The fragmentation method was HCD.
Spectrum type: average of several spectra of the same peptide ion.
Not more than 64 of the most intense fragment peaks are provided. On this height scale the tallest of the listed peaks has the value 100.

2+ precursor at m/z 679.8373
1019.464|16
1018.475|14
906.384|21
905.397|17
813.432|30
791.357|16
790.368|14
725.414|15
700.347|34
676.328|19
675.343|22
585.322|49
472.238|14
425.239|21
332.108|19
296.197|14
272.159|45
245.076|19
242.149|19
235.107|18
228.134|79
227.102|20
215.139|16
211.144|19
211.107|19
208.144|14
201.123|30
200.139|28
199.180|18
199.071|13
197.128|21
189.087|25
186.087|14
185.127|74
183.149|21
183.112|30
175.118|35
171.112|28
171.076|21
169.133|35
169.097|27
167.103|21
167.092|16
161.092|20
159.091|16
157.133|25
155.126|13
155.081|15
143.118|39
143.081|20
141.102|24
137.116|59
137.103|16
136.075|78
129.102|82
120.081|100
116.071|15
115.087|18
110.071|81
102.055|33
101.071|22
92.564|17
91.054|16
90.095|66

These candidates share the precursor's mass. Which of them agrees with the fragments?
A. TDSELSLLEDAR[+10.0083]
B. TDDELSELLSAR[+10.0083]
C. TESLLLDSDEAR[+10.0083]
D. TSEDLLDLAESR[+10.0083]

D - TSEDLLDLAESR[+10.0083].

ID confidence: 0.99
Fragment annotation: {"y1": 185.127, "y5": 585.322, "y2": 272.159, "y6": 700.347, "E immonium": 102.055, "y7": 813.432, "b2": 189.087, "b2-H2O": 171.076, "a2": 161.092, "y4": 472.238}